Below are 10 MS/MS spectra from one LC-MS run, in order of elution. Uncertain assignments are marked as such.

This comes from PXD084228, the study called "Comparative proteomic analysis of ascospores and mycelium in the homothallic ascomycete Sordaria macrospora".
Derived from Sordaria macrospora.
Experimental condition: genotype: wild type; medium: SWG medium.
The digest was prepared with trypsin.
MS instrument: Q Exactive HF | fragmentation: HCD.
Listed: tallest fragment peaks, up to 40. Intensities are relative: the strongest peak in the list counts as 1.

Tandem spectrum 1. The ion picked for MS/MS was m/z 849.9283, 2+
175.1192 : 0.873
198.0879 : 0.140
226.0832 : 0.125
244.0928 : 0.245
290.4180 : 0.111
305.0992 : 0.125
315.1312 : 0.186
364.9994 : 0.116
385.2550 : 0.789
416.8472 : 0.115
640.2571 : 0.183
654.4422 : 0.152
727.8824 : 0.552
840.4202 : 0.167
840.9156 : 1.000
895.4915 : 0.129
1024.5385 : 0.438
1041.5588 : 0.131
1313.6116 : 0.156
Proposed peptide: QDAENVEEELRPLR isolated at M+1
Assignment confidence: fairly confident
Share of listed intensity explained: 89%
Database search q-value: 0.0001
Order taken from the database: Q1-D2, E4-V6, L10-R11, P12-L13
Identified fragments: 175.12 y(1) | 226.08 b(2)-H2O | 244.09 b(2) | 315.13 b(3) | 385.26 y(3) | 640.26 b(6)-NH3 | 654.44 y(5) | 727.88 y(12)^2 | 840.42 parent-H2O^2 | 840.92 parent-NH3^2 | 895.49 y(7)-NH3 | 1024.54 y(8)-NH3 | 1041.56 y(8) | 1313.61 b(11)

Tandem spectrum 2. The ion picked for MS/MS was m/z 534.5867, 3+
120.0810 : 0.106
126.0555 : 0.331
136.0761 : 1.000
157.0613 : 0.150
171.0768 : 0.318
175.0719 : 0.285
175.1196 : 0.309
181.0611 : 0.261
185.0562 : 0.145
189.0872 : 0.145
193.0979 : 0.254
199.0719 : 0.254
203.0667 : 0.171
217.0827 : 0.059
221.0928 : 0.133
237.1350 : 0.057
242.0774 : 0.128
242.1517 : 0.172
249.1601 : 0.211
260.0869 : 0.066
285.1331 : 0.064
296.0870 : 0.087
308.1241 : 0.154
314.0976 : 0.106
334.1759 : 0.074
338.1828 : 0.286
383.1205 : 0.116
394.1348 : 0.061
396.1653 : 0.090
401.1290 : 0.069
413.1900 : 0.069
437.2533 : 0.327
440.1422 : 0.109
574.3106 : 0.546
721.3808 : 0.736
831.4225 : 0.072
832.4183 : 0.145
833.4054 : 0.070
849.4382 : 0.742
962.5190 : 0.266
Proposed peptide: ESDSGYIQFHVYR isolated at M+1
Assignment confidence: confident
Share of listed intensity explained: 78%
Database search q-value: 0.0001
Order taken from the database: E1-S2, D3-Y6
Identified fragments: 120.08 F immonium | 136.08 Y immonium | 175.07 internal SD-CO | 175.12 y(1) | 185.06 internal SD-H2O | 189.09 a(2) | 193.10 internal GY-CO | 199.07 b(2)-H2O | 203.07 internal SD | 217.08 b(2) | 221.09 internal GY | 237.14 internal HV | 242.08 internal DSG-H2O | 242.15 internal IQ | 260.09 internal DSG | 285.13 internal FH | 308.12 internal SGY | 314.10 b(3)-H2O | 334.18 internal GYI | 338.18 y(2) | 401.13 b(4)-H2O | 437.25 y(3) | 574.31 y(4) | 721.38 y(5) | 832.42 y(6)-NH3 | 849.44 y(6) | 962.52 y(7)

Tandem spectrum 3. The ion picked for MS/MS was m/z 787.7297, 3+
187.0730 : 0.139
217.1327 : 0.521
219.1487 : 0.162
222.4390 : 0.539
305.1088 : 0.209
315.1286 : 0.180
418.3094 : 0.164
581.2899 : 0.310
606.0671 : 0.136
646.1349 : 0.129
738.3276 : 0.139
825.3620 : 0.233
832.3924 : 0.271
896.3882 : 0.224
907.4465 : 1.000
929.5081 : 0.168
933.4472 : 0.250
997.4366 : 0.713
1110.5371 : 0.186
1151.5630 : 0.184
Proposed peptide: AIC(cam)VHPTQPFVLTASDDM(ox)TIK isolated at M+1
Assignment confidence: fairly confident
Share of listed intensity explained: 55%
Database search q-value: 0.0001
Order taken from the database: A1-H5, P6-Q8, P9-F10, D16-K21
Identified fragments: 581.29 b(5) | 738.33 y(6) | 825.36 y(7) | 896.39 y(8) | 907.45 b(8) | 933.45 y(9)-CH4SO | 997.44 y(9) | 1110.54 y(10) | 1151.56 b(10)

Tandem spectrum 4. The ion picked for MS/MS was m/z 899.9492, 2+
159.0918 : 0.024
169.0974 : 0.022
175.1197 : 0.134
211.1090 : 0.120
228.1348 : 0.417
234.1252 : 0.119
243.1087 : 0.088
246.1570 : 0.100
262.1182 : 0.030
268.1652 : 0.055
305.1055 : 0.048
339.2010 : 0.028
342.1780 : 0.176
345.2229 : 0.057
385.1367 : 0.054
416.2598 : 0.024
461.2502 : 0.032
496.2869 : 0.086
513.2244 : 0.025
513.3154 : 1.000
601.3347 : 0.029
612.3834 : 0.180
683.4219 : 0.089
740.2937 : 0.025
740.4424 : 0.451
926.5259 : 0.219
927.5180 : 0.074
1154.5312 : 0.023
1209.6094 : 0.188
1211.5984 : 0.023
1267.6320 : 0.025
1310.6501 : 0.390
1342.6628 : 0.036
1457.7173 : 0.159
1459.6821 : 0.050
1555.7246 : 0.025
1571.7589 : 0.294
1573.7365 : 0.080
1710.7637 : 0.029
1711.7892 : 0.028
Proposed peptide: VQNFTN(-nh3)GEWGAVPAVAR
Assignment confidence: leaning
Identified fragments: 159.09 W immonium | 169.10 internal PA | 175.12 y(1) | 211.11 b(2)-NH3 | 228.13 b(2) | 234.13 internal NF-CO | 243.11 internal QN | 246.16 y(2) | 262.12 internal NF | 268.17 internal AVP | 339.20 internal AVPA | 342.18 b(3) | 345.22 y(3) | 385.14 internal TN(-nh3)GE | 416.26 y(4) | 496.29 y(5)-NH3 | 513.32 y(5) | 612.38 y(6) | 683.42 y(7) | 740.44 y(8) | 926.53 y(9) | 1209.61 y(12) | 1310.65 y(13) | 1457.72 y(14) | 1571.76 y(15)

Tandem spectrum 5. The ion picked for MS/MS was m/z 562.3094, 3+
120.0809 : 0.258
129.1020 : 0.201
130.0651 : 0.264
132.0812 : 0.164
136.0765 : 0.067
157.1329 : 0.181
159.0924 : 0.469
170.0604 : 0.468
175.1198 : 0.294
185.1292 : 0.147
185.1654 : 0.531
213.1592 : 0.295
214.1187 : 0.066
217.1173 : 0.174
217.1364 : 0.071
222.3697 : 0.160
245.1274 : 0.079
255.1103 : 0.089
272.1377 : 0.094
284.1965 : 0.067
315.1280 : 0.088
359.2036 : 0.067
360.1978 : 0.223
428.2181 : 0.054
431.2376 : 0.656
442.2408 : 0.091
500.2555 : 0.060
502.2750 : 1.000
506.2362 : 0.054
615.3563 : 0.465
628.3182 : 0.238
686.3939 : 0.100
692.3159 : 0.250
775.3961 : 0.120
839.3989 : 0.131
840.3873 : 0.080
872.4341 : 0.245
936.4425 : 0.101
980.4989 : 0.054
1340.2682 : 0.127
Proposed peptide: LVALNEAADTALAAANR isolated at M+1
Assignment confidence: confident
Share of listed intensity explained: 51%
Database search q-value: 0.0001
Order taken from the database: L1-V2, L4-T10, A15-N16
Identified fragments: 157.13 internal AL-CO | 175.12 y(1) | 185.13 internal AL | 185.17 a(2) | 213.16 b(2) | 214.12 internal AAA | 272.14 y(2)-NH3 | 284.20 b(3) | 315.13 internal NEA | 360.20 y(3) | 431.24 y(4) | 502.28 y(5) | 615.36 y(6) | 686.39 y(7) | 980.50 b(10)-H2O

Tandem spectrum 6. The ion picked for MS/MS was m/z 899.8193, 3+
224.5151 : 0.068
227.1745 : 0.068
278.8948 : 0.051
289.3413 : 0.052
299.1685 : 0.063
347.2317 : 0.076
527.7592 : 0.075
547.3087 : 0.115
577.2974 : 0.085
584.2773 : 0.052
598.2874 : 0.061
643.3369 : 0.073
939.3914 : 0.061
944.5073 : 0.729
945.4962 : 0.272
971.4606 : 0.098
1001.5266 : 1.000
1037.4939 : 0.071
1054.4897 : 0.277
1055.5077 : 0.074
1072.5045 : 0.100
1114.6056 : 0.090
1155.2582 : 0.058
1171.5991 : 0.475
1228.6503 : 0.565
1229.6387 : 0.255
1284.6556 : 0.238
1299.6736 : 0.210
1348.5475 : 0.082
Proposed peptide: ELEKDEQVTVLLAGGLGPSNVAETVK isolated at M+1
Assignment confidence: fairly confident
Share of listed intensity explained: 79%
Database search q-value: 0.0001
Order taken from the database: E1-V8, P18-V21, A22-E23, T24-K26
Identified fragments: 227.17 internal LL | 299.17 internal LAGG | 347.23 y(3) | 527.76 b(9)-H2O^2 | 547.31 y(5) | 577.30 b(10)-H2O^2 | 944.51 y(9) | 971.46 b(8) | 1001.53 y(10) | 1054.49 b(9)-H2O | 1055.51 b(9)-NH3 | 1072.50 b(9) | 1114.61 y(11) | 1171.60 b(10) | 1228.65 y(13) | 1284.66 b(11) | 1299.67 y(14)

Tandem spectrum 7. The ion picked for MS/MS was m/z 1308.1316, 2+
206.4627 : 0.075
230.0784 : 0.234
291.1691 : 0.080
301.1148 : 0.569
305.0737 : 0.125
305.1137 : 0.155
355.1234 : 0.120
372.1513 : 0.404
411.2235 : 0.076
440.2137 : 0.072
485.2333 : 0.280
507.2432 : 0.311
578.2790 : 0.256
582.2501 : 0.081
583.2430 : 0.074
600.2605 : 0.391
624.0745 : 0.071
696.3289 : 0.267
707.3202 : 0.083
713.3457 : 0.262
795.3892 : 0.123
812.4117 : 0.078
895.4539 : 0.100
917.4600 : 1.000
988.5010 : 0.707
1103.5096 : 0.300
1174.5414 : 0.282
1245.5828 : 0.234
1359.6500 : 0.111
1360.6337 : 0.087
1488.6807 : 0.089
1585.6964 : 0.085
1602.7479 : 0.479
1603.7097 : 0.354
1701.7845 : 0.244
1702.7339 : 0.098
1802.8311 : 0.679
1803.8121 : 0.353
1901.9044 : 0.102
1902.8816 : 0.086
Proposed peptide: DNAALDLVTVNENAADAPLEASEGSK isolated at M+1
Assignment confidence: confident
Share of listed intensity explained: 85%
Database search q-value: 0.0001
Order taken from the database: D1-N2, P18-L19, S22-E23, G24-K26
Identified fragments: 230.08 b(2) | 291.17 y(3) | 301.11 b(3) | 355.12 b(4)-NH3 | 372.15 b(4) | 411.22 internal APLE | 485.23 b(5) | 507.24 y(5) | 578.28 y(6) | 582.25 b(6)-H2O | 583.24 b(6)-NH3 | 600.26 b(6) | 696.33 b(7)-NH3 | 707.32 y(7) | 713.35 b(7) | 795.39 b(8)-NH3 | 812.41 b(8) | 895.45 b(9)-H2O | 917.46 y(9) | 988.50 y(10) | 1103.51 y(11) | 1174.54 y(12) | 1245.58 y(13) | 1359.65 y(14) | 1488.68 y(15) | 1585.70 y(16)-NH3 | 1602.75 y(16) | 1701.78 y(17) | 1802.83 y(18) | 1901.90 y(19)

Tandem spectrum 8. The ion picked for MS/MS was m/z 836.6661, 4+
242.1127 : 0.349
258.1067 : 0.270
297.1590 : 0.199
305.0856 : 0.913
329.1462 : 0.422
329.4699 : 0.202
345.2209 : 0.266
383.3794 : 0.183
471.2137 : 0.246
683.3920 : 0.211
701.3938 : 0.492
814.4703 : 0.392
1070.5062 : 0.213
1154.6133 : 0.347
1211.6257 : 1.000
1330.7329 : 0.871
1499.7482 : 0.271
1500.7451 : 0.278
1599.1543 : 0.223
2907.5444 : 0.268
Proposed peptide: AAADAALNANAADTGGSM(ox)ITDIVGPDQINEIVAR isolated at M+2
Assignment confidence: tentative
Other possibilities: AAADAALN(deam)ANAADTGGSM(ox)ITDIVGPDQINEIVAR isolated at M+1 (doubtful)
Either deamidation, or the instrument picked a heavier isotope.
Identified fragments (best match): 258.11 internal AAD | 329.15 b(4) | 345.22 y(3) | 471.21 b(6) | 701.39 y(6) | 814.47 y(7) | 1154.61 y(10) | 1211.63 y(11)

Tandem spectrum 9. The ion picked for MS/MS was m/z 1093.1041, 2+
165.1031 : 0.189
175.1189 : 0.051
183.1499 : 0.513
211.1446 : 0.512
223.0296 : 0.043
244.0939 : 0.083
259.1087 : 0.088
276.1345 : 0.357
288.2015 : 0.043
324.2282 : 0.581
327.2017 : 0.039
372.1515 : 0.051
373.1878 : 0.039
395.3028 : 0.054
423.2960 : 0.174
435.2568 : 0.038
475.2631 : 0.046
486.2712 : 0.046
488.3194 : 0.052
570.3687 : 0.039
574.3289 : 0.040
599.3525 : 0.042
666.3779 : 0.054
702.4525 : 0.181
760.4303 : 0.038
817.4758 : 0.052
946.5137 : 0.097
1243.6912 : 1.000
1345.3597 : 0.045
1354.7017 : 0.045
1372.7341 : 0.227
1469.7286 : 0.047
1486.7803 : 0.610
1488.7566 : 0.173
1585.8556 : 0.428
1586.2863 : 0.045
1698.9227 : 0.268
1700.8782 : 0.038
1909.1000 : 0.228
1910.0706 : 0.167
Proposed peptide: FQPILVNEPTVEDTISILR isolated at M+1
Assignment confidence: confident
Share of listed intensity explained: 81%
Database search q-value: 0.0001
Order taken from the database: F1-Q2, P9-V11, T14-I15, S16-I17
Identified fragments: 175.12 y(1) | 183.15 internal PI-CO | 211.14 internal PI | 244.09 internal NE | 259.11 b(2)-NH3 | 276.13 b(2) | 288.20 y(2) | 324.23 internal PIL | 327.20 internal LVN | 373.19 b(3) | 423.30 internal PILV | 486.27 b(4) | 488.32 y(4) | 599.35 b(5) | 666.38 internal PILVNE | 702.45 y(6) | 817.48 y(7) | 946.51 y(8) | 1243.69 y(11) | 1372.73 y(12) | 1469.73 y(13)-NH3 | 1486.78 y(13) | 1585.86 y(14) | 1698.92 y(15)

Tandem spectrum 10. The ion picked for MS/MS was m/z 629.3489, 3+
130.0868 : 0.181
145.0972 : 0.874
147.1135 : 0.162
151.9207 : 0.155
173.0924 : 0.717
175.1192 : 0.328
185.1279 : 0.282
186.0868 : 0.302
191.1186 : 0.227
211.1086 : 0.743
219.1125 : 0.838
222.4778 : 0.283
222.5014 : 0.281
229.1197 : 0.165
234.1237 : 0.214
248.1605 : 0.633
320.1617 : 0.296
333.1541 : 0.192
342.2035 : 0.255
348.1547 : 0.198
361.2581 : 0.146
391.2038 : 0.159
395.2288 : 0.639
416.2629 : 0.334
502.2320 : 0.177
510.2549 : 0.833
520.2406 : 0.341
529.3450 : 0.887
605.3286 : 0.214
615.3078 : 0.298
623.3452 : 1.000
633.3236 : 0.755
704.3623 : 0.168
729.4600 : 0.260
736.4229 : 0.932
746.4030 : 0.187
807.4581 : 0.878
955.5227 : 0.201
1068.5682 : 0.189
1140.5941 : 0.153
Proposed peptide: TAFAEIIANFALLDFTK isolated at M+1
Assignment confidence: fairly confident
Share of listed intensity explained: 74%
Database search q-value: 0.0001
Order taken from the database: T1-A2, N9-F10
Identified fragments: 130.09 y(1)-NH3 | 145.10 a(2) | 147.11 y(1) | 173.09 b(2) | 185.13 internal IA | 186.09 internal AN | 191.12 internal AF-CO | 219.11 internal AF | 229.12 internal LD | 248.16 y(2) | 320.16 b(3) | 333.15 internal ANF | 342.20 internal LLD | 348.15 internal FAE | 391.20 b(4) | 395.23 y(3) | 502.23 b(5)-H2O | 510.25 y(4) | 520.24 b(5) | 605.33 y(5)-H2O | 615.31 b(6)-H2O | 623.35 y(5) | 633.32 b(6) | 736.42 y(6) | 746.40 b(7) | 807.46 y(7) | 1068.57 y(9)